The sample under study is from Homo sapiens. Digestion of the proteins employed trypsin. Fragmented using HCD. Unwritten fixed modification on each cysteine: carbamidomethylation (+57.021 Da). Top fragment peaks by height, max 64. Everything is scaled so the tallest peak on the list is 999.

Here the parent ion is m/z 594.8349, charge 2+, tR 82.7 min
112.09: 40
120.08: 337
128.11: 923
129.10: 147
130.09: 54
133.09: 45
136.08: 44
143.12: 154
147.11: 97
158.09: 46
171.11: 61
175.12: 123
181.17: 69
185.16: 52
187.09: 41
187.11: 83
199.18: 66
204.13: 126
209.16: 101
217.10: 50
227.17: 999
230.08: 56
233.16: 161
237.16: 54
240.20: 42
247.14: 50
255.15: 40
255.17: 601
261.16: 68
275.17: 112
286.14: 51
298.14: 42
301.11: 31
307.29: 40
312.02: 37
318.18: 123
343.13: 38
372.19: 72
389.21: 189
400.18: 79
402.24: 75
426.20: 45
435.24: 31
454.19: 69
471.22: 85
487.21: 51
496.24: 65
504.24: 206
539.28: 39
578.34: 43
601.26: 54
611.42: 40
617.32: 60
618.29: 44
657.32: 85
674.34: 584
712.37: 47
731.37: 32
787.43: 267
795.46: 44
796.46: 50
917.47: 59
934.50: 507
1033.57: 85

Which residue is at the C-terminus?
Residue: lysine (K).

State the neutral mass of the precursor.
Mass (neutral) 1187.655 Da, computed as (m/z − 1.00728) × 2.

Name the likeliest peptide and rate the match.
(ac)-LVFLGLDNAGK, probability 0.99

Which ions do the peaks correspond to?
120.08: imm F, 128.11: a(1), 129.10: y(1)-H2O, 130.09: y(1)-NH3, 143.12: int. LG-CO, 147.11: y(1), 171.11: int. LG, 187.11: y(2)-NH3, 204.13: y(2), 227.17: a(2), 230.08: int. DN, 233.16: int. FL-CO, 237.16: b(2)-H2O, 247.14: int. VF, 255.17: b(2), 261.16: int. FL, 275.17: y(3), 286.14: int. GLD, 301.11: int. DNA, 318.18: int. FLG, 372.19: y(4)-NH3, 389.21: y(4), 400.18: int. GLDN, 402.24: b(3), 487.21: y(5)-NH3, 504.24: y(5), 617.32: y(6), 657.32: y(7)-NH3, 674.34: y(7), 787.43: y(8), 917.47: y(9)-NH3, 934.50: y(9), 1033.57: y(10)

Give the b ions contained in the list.
b2 and b3.

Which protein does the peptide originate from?
Small COPII coat GTPase SAR1A (SAR1A, Q9NR31), residues 28 to 38; it is shared, with other genes numbering 1.

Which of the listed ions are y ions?
y1, y2, y3, y4, y5, y6, y7, y8, y9 and y10.

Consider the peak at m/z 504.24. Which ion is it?
The peak at m/z 504.24 is assigned to y(5), which represents the last 5 residues (DNAGK), charge 1+.